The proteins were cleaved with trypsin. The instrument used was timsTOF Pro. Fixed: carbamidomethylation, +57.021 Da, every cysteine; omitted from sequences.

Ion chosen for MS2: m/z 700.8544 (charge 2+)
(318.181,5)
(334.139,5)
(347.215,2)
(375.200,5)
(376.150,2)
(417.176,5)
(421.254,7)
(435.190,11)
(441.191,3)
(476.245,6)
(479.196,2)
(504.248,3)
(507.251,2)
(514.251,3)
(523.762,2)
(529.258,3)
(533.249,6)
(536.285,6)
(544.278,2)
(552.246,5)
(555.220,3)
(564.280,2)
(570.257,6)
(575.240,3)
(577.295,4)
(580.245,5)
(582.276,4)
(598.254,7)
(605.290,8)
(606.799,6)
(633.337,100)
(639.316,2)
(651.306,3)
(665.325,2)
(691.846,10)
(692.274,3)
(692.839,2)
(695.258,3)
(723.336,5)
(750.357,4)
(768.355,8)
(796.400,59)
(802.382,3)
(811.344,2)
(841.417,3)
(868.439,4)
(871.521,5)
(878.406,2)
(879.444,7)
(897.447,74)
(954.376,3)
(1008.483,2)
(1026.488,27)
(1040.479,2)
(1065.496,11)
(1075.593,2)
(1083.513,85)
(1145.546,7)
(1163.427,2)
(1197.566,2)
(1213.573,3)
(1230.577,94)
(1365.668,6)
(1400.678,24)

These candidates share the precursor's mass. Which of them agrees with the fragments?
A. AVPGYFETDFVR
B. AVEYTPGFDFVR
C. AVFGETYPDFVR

Option C. b and y ions matched to peaks: 4 for A, 4 for B and 14 for C.

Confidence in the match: probable
Fragment annotation: y3 +FVR = 421.254; y4 +D = 536.285; y5 +P = 633.337; y6 +Y = 796.400; y7 +T = 897.447; y8 +E = 1026.488; y9 +G = 1083.513; y10 +F = 1230.577; y11^2+ +V = 665.325; b3 +AVF = 318.181; b4 +G = 375.200; b5 +E = 504.248; b6 +T = 605.290; b7 +Y = 768.355; y7-18 = 879.444; y8-18 = 1008.483; y9-18 = 1065.496; y9-18^2+ = 533.249; y10-17 = 1213.573; y10-18^2+ = 606.799; b7-18 = 750.357; a6 = 577.295; parent-18^2+ = 691.846; parent = 1400.678; internal FGE = 334.139; internal YPD = 376.150; internal FGET = 435.190